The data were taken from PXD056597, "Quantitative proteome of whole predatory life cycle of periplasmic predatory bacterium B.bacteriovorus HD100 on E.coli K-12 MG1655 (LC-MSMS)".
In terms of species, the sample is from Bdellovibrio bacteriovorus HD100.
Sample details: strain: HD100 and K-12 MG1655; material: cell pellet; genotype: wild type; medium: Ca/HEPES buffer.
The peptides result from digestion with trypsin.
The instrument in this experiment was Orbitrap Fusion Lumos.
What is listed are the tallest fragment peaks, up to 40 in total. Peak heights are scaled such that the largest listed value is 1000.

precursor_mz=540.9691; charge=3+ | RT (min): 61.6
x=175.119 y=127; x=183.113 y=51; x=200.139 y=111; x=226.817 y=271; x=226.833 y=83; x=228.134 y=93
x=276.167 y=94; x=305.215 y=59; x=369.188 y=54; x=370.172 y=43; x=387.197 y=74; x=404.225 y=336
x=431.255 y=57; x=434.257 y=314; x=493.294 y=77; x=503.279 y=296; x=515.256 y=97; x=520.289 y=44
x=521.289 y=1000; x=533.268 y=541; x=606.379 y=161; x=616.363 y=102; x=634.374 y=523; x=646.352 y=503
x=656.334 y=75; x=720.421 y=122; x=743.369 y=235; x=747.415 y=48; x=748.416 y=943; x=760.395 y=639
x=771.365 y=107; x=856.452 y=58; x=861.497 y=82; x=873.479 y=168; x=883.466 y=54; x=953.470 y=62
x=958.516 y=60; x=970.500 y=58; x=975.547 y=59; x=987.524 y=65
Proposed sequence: [TMTpro]-ESLNLNLEQTR
ID confidence: 0.99
Not ruled out: none
Mods: a TMTpro tag on the N-terminus; Molecular formula: C62[13C]7H118N18[15N]2O24; Monoisotopic mass: 1619.8803 Da; Error: +3.2 ppm; Protein: Peptidyl-dipeptidase (dcp, Q6MII6); Position in protein: 124-134; Measured neutral mass: 1619.885 Da
Peak labels: y1 = 175.12; internal LN-CO = 200.14; internal LN = 228.13; y2 = 276.17; whole tag = 305.22; y3-NH3 = 387.20; y3 = 404.23; b1 = 434.26; a2 = 493.29; b2-H2O = 503.28; y4-H2O = 515.26; b2 = 521.29; y4 = 533.27; a3 = 606.38; b3-H2O = 616.36; b3 = 634.37; y5 = 646.35; a4 = 720.42; y6-NH3 = 743.37; b4 = 748.42; y6 = 760.40; y7-NH3 = 856.45; b5 = 861.50; y7 = 873.48; b6-NH3 = 958.52; y8-NH3 = 970.50; b6 = 975.55; y8 = 987.52